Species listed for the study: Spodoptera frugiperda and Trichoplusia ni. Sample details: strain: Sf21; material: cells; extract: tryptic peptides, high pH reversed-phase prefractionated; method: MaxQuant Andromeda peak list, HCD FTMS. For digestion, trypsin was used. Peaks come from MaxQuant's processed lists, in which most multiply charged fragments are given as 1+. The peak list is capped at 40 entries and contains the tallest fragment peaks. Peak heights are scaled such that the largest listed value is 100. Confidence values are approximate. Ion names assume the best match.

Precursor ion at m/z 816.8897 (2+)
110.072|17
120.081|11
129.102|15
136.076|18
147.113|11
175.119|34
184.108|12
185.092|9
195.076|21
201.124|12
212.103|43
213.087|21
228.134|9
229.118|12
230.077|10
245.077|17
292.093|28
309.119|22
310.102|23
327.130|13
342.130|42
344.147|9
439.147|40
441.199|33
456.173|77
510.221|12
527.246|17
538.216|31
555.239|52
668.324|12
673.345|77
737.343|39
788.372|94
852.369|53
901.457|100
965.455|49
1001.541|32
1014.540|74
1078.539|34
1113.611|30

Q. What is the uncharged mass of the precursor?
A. Neutral mass = 2 × (m/z − 1.00728) = 1631.765 Da.

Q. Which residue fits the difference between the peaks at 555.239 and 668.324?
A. A difference of 113.085 is observed; it matches leucine or isoleucine (L/I), residue mass 113.084.

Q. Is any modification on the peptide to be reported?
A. Yes, it is modified: deamidation on N8, carbamidomethylation on C11 and oxidation on M13.

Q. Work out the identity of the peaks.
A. 175.119 (y1 +R), 737.343 (y6), 852.369 (y7 +N[Deamidated]), 965.455 (y8 +I), 1078.539 (y9 +I), 212.103 (b2 +NP), 327.130 (b3 +D), 456.173 (b4 +E), 555.239 (b5 +V), 668.324 (b6 +I), 673.345 (y6-CH4SO), 788.372 (y7-CH4SO), 901.457 (y8-CH4SO), 1014.540 (y9-CH4SO), 1113.611 (y10-CH4SO), 195.076 (b2-NH3), 309.119 (b3-H2O), 310.102 (b3-NH3), 439.147 (b4-NH3), 538.216 (b5-NH3), 184.108 (a2), 527.246 (a5), 185.092 (internal-PD-CO), 201.124 (internal-EV-CO), 213.087 (internal-PD), 229.118 (internal-EV), 245.077 (internal-DE), 342.130 (internal-PDE), 344.147 (internal-DEV), 441.199 (internal-PDEV)

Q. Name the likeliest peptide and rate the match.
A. NPDEVIIN[Deamidated]GVC[Carbamidomethyl]VM[Oxidation]R
Match probability: 0.99
Other possibilities: nothing close

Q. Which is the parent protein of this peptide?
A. DNA-binding protein SATB (LOC126910629, A0A9R0DTB9, Spodoptera frugiperda), residues 858 to 871; it is shared, with other genes numbering 2.

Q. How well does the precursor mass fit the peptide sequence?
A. m/z (calc) = 816.8896; error = +0.1 ppm.

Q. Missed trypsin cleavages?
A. Missed sites: 0.